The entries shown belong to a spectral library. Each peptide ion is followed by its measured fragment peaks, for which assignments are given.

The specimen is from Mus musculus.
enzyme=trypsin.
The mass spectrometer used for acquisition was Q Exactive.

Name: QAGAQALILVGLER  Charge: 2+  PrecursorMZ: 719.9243
101.072	583	a1
127.087	129	?
129.066	305	int(AG)
154.098	571	?
155.082	699	?
172.108	661	a2
175.119	945	y1
182.093	558	b2-18
183.077	404	b2-17
200.103	890	b2
212.103	159	?
227.176	166	int(LI)
239.114	349	b3-18
240.098	224	b3-17
257.125	553	b3
282.156	154	?
283.140	591	?
287.135	165	y2-17
298.213	140	int(ALI)
304.162	108	y2
310.151	406	b4-18
311.135	755	b4-17
313.187	130	int(QAL)
328.162	466	b4
438.210	216	b5-18
439.193	542	b5-17
457.241	137	y4-17
474.267	678	y4
509.247	137	b6-18
510.231	696	b6-17
573.336	499	y5
686.420	914	y6
710.918	240	prec-18(2+)
799.504	989	y7
912.588	867	y8
983.625	999	y9
1094.661	160	y10-17
1111.683	453	y10
1182.723	162	y11
1239.743	636	y12
Confidence: secure, 99%